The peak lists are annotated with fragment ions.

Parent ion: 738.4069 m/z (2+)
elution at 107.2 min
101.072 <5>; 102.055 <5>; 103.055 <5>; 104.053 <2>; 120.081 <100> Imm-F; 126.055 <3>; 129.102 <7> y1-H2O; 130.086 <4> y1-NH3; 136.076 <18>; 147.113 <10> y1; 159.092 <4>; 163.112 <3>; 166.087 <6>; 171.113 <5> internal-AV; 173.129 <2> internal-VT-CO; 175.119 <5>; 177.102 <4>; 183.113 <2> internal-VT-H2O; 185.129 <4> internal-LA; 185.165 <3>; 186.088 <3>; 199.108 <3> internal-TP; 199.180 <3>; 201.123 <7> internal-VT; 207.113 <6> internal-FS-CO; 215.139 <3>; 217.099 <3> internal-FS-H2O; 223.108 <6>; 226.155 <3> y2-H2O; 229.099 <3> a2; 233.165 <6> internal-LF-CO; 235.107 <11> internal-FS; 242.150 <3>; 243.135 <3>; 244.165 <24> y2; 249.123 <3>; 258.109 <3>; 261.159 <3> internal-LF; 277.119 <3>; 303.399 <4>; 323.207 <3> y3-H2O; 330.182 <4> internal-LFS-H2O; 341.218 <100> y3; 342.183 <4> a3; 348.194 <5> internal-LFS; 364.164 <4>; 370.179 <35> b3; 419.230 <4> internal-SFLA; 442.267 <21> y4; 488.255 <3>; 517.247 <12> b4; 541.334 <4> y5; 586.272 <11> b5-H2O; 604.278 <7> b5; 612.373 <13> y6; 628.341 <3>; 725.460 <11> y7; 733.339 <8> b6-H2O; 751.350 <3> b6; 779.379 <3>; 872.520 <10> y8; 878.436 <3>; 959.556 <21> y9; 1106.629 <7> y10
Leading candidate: C(pyrocam)LLFSFLAVTPPK (0.65)

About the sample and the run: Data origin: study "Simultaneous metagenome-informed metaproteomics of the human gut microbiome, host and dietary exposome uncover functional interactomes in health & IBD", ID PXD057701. Species in the dataset: Homo sapiens and Mus musculus. enzyme=trypsin. Precursor fragmentation: HCD.